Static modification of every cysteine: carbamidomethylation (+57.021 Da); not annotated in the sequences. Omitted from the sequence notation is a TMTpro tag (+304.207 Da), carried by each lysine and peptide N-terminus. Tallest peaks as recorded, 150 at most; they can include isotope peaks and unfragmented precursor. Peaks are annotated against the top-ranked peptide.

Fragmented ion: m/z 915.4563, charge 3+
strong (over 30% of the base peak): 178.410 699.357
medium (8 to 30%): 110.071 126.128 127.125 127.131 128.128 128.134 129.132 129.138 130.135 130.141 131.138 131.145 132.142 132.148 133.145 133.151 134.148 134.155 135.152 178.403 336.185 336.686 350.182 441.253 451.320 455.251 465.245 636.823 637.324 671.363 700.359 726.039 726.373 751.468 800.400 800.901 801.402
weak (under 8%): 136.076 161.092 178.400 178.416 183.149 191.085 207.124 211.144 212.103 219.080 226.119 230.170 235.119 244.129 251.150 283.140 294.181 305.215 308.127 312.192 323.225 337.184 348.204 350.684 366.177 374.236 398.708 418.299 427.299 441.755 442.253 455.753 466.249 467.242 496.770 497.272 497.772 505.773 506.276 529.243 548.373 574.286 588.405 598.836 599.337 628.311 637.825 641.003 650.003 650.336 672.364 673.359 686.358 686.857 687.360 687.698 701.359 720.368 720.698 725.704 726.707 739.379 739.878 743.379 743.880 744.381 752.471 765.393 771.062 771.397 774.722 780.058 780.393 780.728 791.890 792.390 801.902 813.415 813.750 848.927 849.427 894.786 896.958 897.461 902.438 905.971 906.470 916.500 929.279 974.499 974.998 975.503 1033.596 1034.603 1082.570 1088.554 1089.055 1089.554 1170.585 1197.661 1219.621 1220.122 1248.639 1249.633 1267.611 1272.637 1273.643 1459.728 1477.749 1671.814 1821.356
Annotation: b3 at 699.357, b3²⁺ at 350.182, b1 at 465.245, b8²⁺+i at 637.324, reporter ion at 128.134, reporter ion at 127.131, reporter ion at 130.141, reporter ion at 133.151, reporter ion at 132.142, reporter ion at 135.152, reporter ion at 129.138, reporter ion at 129.132, reporter ion at 132.148, imm H at 110.071, reporter ion at 130.135, reporter ion at 133.145, b8²⁺ at 636.823, b3+i at 700.359, reporter ion at 127.125, reporter ion at 134.148, reporter ion at 131.145, reporter ion at 128.128, reporter ion at 131.138, reporter ion at 134.155, reporter ion at 126.128, b5²⁺ at 455.251, a3 at 671.363, b11²⁺ at 800.400, b8²⁺+2i at 637.825, b3²⁺+i at 350.684, b10²⁺+i at 743.880, y3 at 308.127, a3+i at 672.364, whole tag at 305.215, imm Y at 136.076, b10²⁺+2i at 744.381, b6-H2O²⁺ at 496.770, b9²⁺+i at 686.857, b10²⁺ at 743.379, b12²⁺+i at 849.427, internal PLTFDV at 673.359, b9²⁺ at 686.358, b4²⁺ at 398.708, b1+i at 466.249, b9²⁺+2i at 687.360, internal PLTFD at 574.286, b5²⁺+i at 455.753, internal HLD at 366.177, y3-CH4SO at 244.129, b3+2i at 701.359, y2 at 161.092, b6²⁺ at 505.773, internal PLHLDY at 739.379, b12²⁺ at 848.927, b11-NH3²⁺+i at 792.390, b8 at 1272.637, b13-NH3²⁺+i at 897.461, internal PLT at 312.192, b8+i at 1273.643, internal HLDY at 529.243, internal PLT-H2O at 294.181, b11-NH3²⁺ at 791.890, internal HPL at 348.204, b13-NH3²⁺ at 896.958
Sequence: CPHPLTFDVNNPLHLDYVM[Oxidation]AA, 0.99
Calculated monoisotopic mass: 2743.3423 Da
Share of listed intensity explained: 51%
Cleavages seen: 12 of 20
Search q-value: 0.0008
Source protein: Ubiquitin-like modifier-activating enzyme 1 (UBA1, P22314)
Protein positions: 748-768
Protein's organism: Homo sapiens
Observed mass: 2743.347 Da
Peptide ends: one end was not made by the enzyme
Order taken from the database: P2-H3, F7-D8, L13-V18

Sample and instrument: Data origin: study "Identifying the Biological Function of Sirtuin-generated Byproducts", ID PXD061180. The analysed material came from Homo sapiens. Recorded for this sample: strain: HCT116; material: cell lysate; extract: soluble fraction after 48-58 °C heat gradient; multiplexed treatments: water control, O-acetyl-ADP-ribose, ADP-ribose, nicotinamide, NAD, AMP (1 mM each). The digestion used trypsin. Recorded with HCD fragmentation (instrument: Orbitrap Fusion Lumos).